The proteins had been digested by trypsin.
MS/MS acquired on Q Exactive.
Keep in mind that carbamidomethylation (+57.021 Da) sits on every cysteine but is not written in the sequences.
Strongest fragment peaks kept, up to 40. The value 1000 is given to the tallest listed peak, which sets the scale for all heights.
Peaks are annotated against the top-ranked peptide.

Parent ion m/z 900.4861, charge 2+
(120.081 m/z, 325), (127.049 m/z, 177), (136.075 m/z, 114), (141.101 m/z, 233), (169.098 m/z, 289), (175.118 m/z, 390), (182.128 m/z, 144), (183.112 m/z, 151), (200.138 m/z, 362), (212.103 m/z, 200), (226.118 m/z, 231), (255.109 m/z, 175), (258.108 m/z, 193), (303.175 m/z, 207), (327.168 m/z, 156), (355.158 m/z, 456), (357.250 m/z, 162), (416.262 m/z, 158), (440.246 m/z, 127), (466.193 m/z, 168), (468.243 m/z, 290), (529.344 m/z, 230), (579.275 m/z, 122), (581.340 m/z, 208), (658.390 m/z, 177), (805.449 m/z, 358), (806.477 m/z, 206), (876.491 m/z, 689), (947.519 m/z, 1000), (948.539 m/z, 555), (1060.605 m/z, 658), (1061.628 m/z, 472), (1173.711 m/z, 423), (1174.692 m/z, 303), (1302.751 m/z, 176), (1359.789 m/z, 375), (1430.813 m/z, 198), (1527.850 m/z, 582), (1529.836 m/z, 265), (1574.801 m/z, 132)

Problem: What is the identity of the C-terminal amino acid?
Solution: Arginine, written R.

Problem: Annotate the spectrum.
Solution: 175.118 [y1 +R], 303.175 [y2 +Q], 416.262 [y3 +I], 529.344 [y4 +L], 658.390 [y5 +E], 805.449 [y6 +F], 876.491 [y7 +A], 947.519 [y8 +A], 1060.605 [y9 +L], 1173.711 [y10 +L], 1302.751 [y11 +E], 1359.789 [y12 +G], 1430.813 [y13 +A], 1527.850 [y14 +P], 127.049 [b2-H2O], 255.109 [b3-H2O], 141.101 [int PA-CO], 169.098 [int PA], 226.118 [int QP], 258.108 [int AGE], 355.158 [int PAGE], 468.243 [int PAGEL], 120.081 [F immonium]

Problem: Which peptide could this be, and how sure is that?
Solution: GSQPAGELLAAFELIQR (prob. 0.99)